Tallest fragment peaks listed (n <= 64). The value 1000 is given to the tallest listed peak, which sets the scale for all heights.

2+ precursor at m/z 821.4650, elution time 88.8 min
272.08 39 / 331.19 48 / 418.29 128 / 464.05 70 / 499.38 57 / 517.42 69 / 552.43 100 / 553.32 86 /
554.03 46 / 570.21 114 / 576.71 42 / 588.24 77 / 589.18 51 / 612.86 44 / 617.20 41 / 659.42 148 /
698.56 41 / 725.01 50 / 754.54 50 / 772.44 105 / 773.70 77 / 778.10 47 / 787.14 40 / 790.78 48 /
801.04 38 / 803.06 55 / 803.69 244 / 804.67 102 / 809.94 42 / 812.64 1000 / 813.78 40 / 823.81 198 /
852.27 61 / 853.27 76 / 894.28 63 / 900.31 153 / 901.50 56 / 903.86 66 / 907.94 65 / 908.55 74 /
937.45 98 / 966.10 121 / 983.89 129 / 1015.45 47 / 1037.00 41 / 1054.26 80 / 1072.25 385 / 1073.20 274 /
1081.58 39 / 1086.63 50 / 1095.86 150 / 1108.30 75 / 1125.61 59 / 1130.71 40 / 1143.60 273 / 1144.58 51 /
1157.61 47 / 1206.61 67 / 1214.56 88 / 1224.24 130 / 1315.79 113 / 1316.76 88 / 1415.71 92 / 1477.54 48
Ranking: {"QVVTAAGDGAIAAVSAIK": "99%"}
Chemical formula: C71H124N20O24
Calculated mass: 1640.9097 Da
Mass error: +3.5 ppm
Intensity explained: 55%
Bond coverage: 12 of 17
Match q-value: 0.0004
Protein: Thioredoxin reductase (trxB, A0A4P9CCD3)
Protein's organism: Eubacterium maltosivorans
Stretches of unproven order: Q1-V3, G9-A10, A16-K18
What each peak is:
272.08 39 (unknown) / 331.19 48 (y3) / 418.29 128 (y4) / 464.05 70 (unknown) / 499.38 57 (unknown) / 517.42 69 (y5) / 552.43 100 (b6-H2O) / 553.32 86 (unknown) /
554.03 46 (unknown) / 570.21 114 (b6) / 576.71 42 (unknown) / 588.24 77 (y6) / 589.18 51 (unknown) / 612.86 44 (unknown) / 617.20 41 (unknown) / 659.42 148 (y7) /
698.56 41 (unknown) / 725.01 50 (unknown) / 754.54 50 (y8-H2O) / 772.44 105 (y8) / 773.70 77 (unknown) / 778.10 47 (unknown) / 787.14 40 (unknown) / 790.78 48 (unknown) /
801.04 38 (unknown) / 803.06 55 (unknown) / 803.69 244 (unknown) / 804.67 102 (unknown) / 809.94 42 (unknown) / 812.64 1000 (parent-H2O++) / 813.78 40 (unknown) / 823.81 198 (unknown) /
852.27 61 (b10-H2O) / 853.27 76 (b10-NH3) / 894.28 63 (unknown) / 900.31 153 (y10) / 901.50 56 (y10 isotope) / 903.86 66 (unknown) / 907.94 65 (unknown) / 908.55 74 (unknown) /
937.45 98 (unknown) / 966.10 121 (unknown) / 983.89 129 (unknown) / 1015.45 47 (y11) / 1037.00 41 (unknown) / 1054.26 80 (unknown) / 1072.25 385 (y12) / 1073.20 274 (y12 isotope) /
1081.58 39 (unknown) / 1086.63 50 (unknown) / 1095.86 150 (unknown) / 1108.30 75 (unknown) / 1125.61 59 (unknown) / 1130.71 40 (unknown) / 1143.60 273 (y13) / 1144.58 51 (y13 isotope) /
1157.61 47 (unknown) / 1206.61 67 (b14-H2O) / 1214.56 88 (y14) / 1224.24 130 (unknown) / 1315.79 113 (y15) / 1316.76 88 (y15 isotope) / 1415.71 92 (unknown) / 1477.54 48 (unknown)

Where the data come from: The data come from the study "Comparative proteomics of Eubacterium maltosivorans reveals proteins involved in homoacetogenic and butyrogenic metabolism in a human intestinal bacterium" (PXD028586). Organism of origin: Eubacterium maltosivorans. Cells harvested at late exponential phase; in-stage-tip preparation with DTT reduction, acrylamide alkylation, on-tip trypsin digestion on C18 membranes; nanoLC-MS/MS on an LTQ-Orbitrap XL. Conditions of this sample: material: cells; time: late exponential phase. The sample was digested using trypsin. Fragmentation mode: CID. Expect fragment mass errors of up to 0.5 m/z.